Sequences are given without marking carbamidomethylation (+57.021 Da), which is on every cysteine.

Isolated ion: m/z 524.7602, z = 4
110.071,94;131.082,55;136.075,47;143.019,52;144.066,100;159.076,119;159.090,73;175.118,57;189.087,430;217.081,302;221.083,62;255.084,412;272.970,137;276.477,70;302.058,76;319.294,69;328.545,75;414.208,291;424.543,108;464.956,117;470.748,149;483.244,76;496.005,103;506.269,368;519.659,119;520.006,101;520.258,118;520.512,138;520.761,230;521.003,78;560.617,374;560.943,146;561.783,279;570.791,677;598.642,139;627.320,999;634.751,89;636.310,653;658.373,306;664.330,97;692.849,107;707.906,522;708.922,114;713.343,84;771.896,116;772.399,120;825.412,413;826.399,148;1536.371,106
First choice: DTSLHSALMEAIHSAGGKDR (99%)
Modifications: none; Precursor error: +0.0 ppm; Intensity explained: 66%; Bonds covered: 12 of 19; Taxon: Homo sapiens; Precursor neutral mass: 2095.012 Da; Order not fixed by the main ion series: S3-L4, S6-A7, H13-G16, G17-D19
Labelled peaks:
110.071,94 Imm-H;131.082,55 int(SA-28);136.075,47 unassigned;143.019,52 unassigned;144.066,100 unassigned;159.076,119 int(SA);159.090,73 y4^3;175.118,57 y1;189.087,430 a2;217.081,302 b2;221.083,62 unassigned;255.084,412 unassigned;272.970,137 unassigned;276.477,70 y8^3;302.058,76 unassigned;319.294,69 unassigned;328.545,75 unassigned;414.208,291 y8^2;424.543,108 y12^3;464.956,117 unassigned;470.748,149 y9^2;483.244,76 unassigned;496.005,103 y19^4;506.269,368 y10^2;519.659,119 unassigned;520.006,101 unassigned;520.258,118 prec-18^4;520.512,138 prec-18^4 13C;520.761,230 prec-18^4 13C2;521.003,78 unassigned;560.617,374 y16^3;560.943,146 unassigned;561.783,279 y11-18^2;570.791,677 y11^2;598.642,139 unassigned;627.320,999 y18^3;634.751,89 unassigned;636.310,653 y12^2;658.373,306 unassigned;664.330,97 unassigned;692.849,107 y13^2;707.906,522 unassigned;708.922,114 unassigned;713.343,84 unassigned;771.896,116 y15^2;772.399,120 y15^2 13C;825.412,413 b8;826.399,148 unassigned;1536.371,106 unassigned

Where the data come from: Species of origin: Homo sapiens. Proteolytic enzyme: trypsin. Fragmented using HCD.